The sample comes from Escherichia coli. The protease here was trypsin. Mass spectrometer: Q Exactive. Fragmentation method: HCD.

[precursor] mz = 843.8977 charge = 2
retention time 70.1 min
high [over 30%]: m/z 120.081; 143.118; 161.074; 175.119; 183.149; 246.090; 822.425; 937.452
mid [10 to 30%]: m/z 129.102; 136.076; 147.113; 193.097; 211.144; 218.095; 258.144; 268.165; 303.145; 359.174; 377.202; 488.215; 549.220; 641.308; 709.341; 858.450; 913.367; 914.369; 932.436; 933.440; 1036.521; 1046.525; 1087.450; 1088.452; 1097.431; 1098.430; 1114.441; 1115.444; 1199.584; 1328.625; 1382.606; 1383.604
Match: (+57.02)-MGLEYVDIFYSHR
How sure: 70%
Neutral mass: 1685.781 Da
Annotated peaks:
- y1 +R, 175.119
- y5, 709.341
- y6 +I, 822.425
- y7 +D, 937.452
- y8 +V, 1036.521
- y9 +Y, 1199.584
- y10 +E, 1328.625
- b2 +(+57.02)-MG, 246.090
- b3 +L, 359.174
- b4 +E, 488.215
- a1, 161.074
- a2, 218.095
- F immonium, 120.081
- Y immonium, 136.076